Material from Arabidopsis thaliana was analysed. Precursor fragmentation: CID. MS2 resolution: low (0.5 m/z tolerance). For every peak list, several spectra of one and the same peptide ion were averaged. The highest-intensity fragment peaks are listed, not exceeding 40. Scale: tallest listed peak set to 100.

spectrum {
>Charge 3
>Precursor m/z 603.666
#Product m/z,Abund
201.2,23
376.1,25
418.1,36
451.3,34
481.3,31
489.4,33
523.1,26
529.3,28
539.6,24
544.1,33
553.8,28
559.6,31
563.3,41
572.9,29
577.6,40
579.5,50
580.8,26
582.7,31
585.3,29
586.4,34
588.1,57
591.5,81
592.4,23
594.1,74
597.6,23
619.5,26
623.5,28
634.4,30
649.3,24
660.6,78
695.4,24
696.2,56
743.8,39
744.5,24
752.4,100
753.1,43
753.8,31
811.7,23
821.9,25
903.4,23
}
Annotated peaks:
563.3: y4
634.4: y5
619.5: b3
579.5: b9-H2O^2
591.5: a3
481.3: y8^2 or b7^2
597.6: precursor-H2O^3
Putative peptide: [+304.2054]-TNVAGTLTLADIC[+57.0215]R, very likely
Formula: C69[13C]7H133N22[15N]O25S | Calculated monoisotopic mass: 1807.9769 Da | Intensity explained: 19% | Bonds covered: 3 of 13 | Protein match: Bifunctional dTDP-4-dehydrorhamnose 3,5-epimerase/dTDP-4-dehydrorhamnose reductase (NRS/ER, Q9LQ04) | Residues: 89-102